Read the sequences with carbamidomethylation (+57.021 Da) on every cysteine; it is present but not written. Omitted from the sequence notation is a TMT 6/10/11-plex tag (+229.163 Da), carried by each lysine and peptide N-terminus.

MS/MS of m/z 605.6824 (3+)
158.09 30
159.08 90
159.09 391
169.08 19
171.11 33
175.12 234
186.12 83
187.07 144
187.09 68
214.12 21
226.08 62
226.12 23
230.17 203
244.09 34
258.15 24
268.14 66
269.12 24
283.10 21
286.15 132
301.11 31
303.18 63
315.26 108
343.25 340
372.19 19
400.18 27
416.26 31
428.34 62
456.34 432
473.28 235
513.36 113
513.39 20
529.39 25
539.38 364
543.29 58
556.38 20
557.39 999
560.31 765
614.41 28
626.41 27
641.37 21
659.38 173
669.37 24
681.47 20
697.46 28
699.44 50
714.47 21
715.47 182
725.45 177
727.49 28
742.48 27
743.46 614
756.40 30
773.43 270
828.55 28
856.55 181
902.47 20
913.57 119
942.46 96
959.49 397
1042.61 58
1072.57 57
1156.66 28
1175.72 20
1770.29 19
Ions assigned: 175.12 (y1 +R) | 303.18 (y2 +Q) | 416.26 (y3 +L) | 473.28 (y4 +G) | 560.31 (y5 +S) | 659.38 (y6 +V) | 773.43 (y7 +N) | 902.47 (y8 +E) | 959.49 (y9 +G) | 1072.57 (y10 +I) | 343.25 (b1 +L) | 456.34 (b2 +I) | 557.39 (b3 +T) | 743.46 (b4 +W) | 856.55 (b5 +I) | 913.57 (b6 +G) | 1042.61 (b7 +E) | 1156.66 (b8 +N) | 158.09 (y1-17) | 286.15 (y2-17) | 543.29 (y5-17) | 641.37 (y6-18) | 756.40 (y7-17) | 942.46 (y9-17) | 539.38 (b3-18) | 725.45 (b4-18) | 315.26 (a1) | 428.34 (a2) | 529.39 (a3) | 715.47 (a4) | 828.55 (a5) | 159.08 (GE-28 internal) | 171.11 (IG internal) | 186.12 (NV-28 internal) | 187.07 (GE internal) | 214.12 (NV internal) | 226.08 (EN-18 internal) | 244.09 (EN internal) | 258.15 (SGL internal) | 283.10 (GEN-18 internal) | 301.11 (GEN internal) | 400.18 (GENV internal) | 159.09 (imm(W)) | 230.17 (intact tag)
Proposed peptide: LITWIGENVSGLQR
Confidence: 0.99
Runners-up: none in contention
Mods: only the fixed ones | Mass error: +0.0 ppm | Matched intensity: 92% | Bonds covered: 13 of 13 | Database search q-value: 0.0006 | From protein: Coactosin-like protein (COTL1, Q14019) | Location: 78-91 | Stretches of unproven order: none

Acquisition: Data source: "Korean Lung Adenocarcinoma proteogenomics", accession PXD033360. Origin (species): Homo sapiens. Recorded for this sample: material: lung tissue; clinical group: never-smoker lung adenocarcinoma without EGFR or ALK alteration; extract: tryptic peptides, high-pH reversed-phase fraction, global proteome; fraction: 2. Proteins were proteolysed with trypsin. Fragment spectra were generated by HCD and measured on Q Exactive.